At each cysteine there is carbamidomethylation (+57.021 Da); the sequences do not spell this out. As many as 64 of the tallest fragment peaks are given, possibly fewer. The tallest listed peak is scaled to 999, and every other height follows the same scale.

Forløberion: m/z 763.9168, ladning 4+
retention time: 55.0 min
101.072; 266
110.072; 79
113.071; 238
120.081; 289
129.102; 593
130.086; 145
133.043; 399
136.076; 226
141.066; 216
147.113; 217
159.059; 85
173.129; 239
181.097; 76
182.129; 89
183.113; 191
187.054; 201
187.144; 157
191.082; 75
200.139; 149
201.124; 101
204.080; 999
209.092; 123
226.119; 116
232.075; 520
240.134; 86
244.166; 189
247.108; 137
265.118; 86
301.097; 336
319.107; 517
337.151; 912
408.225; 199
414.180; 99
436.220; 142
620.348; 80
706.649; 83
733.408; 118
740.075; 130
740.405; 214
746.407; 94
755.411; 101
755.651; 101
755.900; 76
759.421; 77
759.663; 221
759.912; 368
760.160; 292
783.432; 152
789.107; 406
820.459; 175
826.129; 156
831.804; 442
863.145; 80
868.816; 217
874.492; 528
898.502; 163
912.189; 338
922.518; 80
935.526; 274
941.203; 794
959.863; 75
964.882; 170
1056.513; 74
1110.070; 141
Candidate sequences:
* CASLQKFGERAFKAWAVARLSQRFPK	0.90
Elemental formula: C139H218N42O34S
Calculated monoisotopic mass: 3051.6341 Da
Share of listed intensity explained: 60%
Backbone bonds with an ion: 8 of 25
Protein match: Albumin (ALB, P02768)
Residues: 224-249
Fragment annotation:
101.072; 266 <immonium Q>
110.072; 79 <?>
113.071; 238 <?>
120.081; 289 <immonium F>
129.102; 593 <y1-H2O>
130.086; 145 <y1-NH3>
133.043; 399 <a1>
136.076; 226 <?>
141.066; 216 <?>
147.113; 217 <y1>
159.059; 85 <?>
173.129; 239 <internal SL-CO>
181.097; 76 <?>
182.129; 89 <?>
183.113; 191 <internal SL-H2O>
187.054; 201 <?>
187.144; 157 <?>
191.082; 75 <?>
200.139; 149 <internal KA>
201.124; 101 <internal SL>
204.080; 999 <a2>
209.092; 123 <?>
226.119; 116 <?>
232.075; 520 <b2>
240.134; 86 <?>
244.166; 189 <y2>
247.108; 137 <?>
265.118; 86 <?>
301.097; 336 <b3-H2O>
319.107; 517 <b3>
337.151; 912 <?>
408.225; 199 <?>
414.180; 99 <b4-H2O>
436.220; 142 <?>
620.348; 80 <?>
706.649; 83 <?>
733.408; 118 <?>
740.075; 130 <?>
740.405; 214 <?>
746.407; 94 <?>
755.411; 101 <?>
755.651; 101 <?>
755.900; 76 <?>
759.421; 77 <prec-H2O 4+>
759.663; 221 <prec-NH3 4+>
759.912; 368 <prec-NH3 4+ M+1>
760.160; 292 <prec-NH3 4+ M+2>
783.432; 152 <?>
789.107; 406 <y20 3+>
820.459; 175 <?>
826.129; 156 <?>
831.804; 442 <y21 3+>
863.145; 80 <?>
868.816; 217 <?>
874.492; 528 <y22 3+>
898.502; 163 <?>
912.189; 338 <y23 3+>
922.518; 80 <?>
935.526; 274 <?>
941.203; 794 <y24 3+>
959.863; 75 <?>
964.882; 170 <y25 3+>
1056.513; 74 <?>
1110.070; 141 <?>

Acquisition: The sample was sourced from Homo sapiens. Proteins were digested with trypsin. Note that fragmentation was by HCD.